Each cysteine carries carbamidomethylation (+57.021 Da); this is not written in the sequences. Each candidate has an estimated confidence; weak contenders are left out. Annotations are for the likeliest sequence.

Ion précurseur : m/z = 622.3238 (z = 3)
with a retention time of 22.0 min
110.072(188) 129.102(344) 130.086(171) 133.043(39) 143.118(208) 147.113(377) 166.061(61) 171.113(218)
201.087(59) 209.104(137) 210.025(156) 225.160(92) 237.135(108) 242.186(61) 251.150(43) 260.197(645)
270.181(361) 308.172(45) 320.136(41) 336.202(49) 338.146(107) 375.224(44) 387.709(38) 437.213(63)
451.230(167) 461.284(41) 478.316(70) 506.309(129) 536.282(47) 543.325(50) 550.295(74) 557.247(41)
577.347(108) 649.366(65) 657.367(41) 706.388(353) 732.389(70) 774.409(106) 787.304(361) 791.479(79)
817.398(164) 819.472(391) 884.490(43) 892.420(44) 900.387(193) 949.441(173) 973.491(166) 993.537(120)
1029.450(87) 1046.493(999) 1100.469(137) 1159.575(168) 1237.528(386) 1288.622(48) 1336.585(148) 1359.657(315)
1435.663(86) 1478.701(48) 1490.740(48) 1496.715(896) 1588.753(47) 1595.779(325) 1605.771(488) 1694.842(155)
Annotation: y1+ +K at 147.113, y2+ +I at 260.197, y3+ +D at 375.224, y6+ +NKD at 732.389, y7+ +C at 892.420, y8+ +G at 949.441, y9+ +P at 1046.493, y10+ +L at 1159.575, y11+ +E at 1288.622, y12+ +A at 1359.657, y13+ +H at 1496.715, y14+ +V at 1595.779, y15+ +V at 1694.842, b2+ +GL at 171.113, b3+ +V at 270.181, b5+ +VH at 506.309, b6+ +A at 577.347, b7+ +E at 706.388, b8+ +L at 819.472, b14+ at 1490.740, b15+ +D at 1605.771, y1-H2O+ at 129.102, y1-NH3+ at 130.086, y13-H2O+ at 1478.701, b15-NH3+ at 1588.753, a2+ at 143.118, a3+ at 242.186, a5+ at 478.316, a8+ at 791.479, internal AE at 201.087, internal HA at 209.104, internal VH at 237.135, internal VHA at 308.172, internal HAE-H2O at 320.136, internal VVH at 336.202, internal HAE at 338.146, internal VHAE at 437.213, internal HAEL at 451.230, internal PGCNK at 557.247, imm(H) at 110.072, imm(C(cam)) at 133.043
Ranked matches:
  GLVVHAELPGCNKDDIK, 99%
Mods: only the fixed ones
Molecular formula: C80H133N23O26S
Cleavages seen: 13 of 16
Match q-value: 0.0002
Precursor neutral mass: 1863.950 Da
Stretches of unproven order: G1-L2, N12-D14

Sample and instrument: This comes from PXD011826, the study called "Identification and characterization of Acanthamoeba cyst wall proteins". The sample comes from Acanthamoeba castellanii str. Neff. Sample conditions: strain: Neff; material: purified mature cyst walls. The digestion used trypsin.